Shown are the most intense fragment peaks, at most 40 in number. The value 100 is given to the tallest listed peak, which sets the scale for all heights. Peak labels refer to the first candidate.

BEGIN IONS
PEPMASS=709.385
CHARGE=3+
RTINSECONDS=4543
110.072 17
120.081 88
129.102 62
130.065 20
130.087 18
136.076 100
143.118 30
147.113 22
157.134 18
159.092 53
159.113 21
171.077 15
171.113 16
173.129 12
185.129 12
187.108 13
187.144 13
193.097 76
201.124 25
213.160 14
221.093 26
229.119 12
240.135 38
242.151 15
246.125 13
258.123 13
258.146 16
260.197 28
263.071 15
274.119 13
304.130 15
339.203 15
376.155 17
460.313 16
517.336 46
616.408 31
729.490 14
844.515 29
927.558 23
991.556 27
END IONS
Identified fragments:
mz,ion
147.11,y1+
260.20,y2+
187.14,y3++
460.31,y4+
517.34,y5+
616.41,y6+
729.49,y7+
844.52,y8+
991.56,y9+
221.09,b2+
129.10,y1-H2O+
130.09,y1-NH3+
927.56,y9-CH4SO+
304.13,b3-H2O+
193.10,a2+
143.12,int IG-CO
157.13,int AI-CO
159.11,int SV-CO
171.11,int IG
173.13,int LS-CO
185.13,int AI
187.11,int SV
201.12,int LS
213.16,int LV
229.12,int DL
240.14,int GLS-H2O
242.15,int AIG
246.13,int SW-CO
258.12,int WA
258.15,int GLS
263.07,int M[+15.9949]D
274.12,int SW
376.16,int M[+15.9949]DL
136.08,imm Y
159.09,imm W
Proposed peptide: GYTSWAIGLSVM[+15.9949]DLVGSILK
Conf.: 0.90
Alternatives: none
Molecular formula: C97H156N22O29S
Monoisotopic mass: 2125.1129 Da
Share of listed intensity explained: 85%
Cleavages seen: 10 of 19
Source protein: L-lactate dehydrogenase C chain (LDHC, P07864)
Neutral mass: 2125.133 Da
Order not shown by the fragments: G1-Y2, T3-V11

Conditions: Biological source: Homo sapiens. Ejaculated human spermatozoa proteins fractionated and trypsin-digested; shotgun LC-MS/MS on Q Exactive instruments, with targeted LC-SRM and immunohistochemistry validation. Experimental condition: material: ejaculated spermatozoa. Cleavage enzyme: trypsin. Acquired with HCD fragmentation.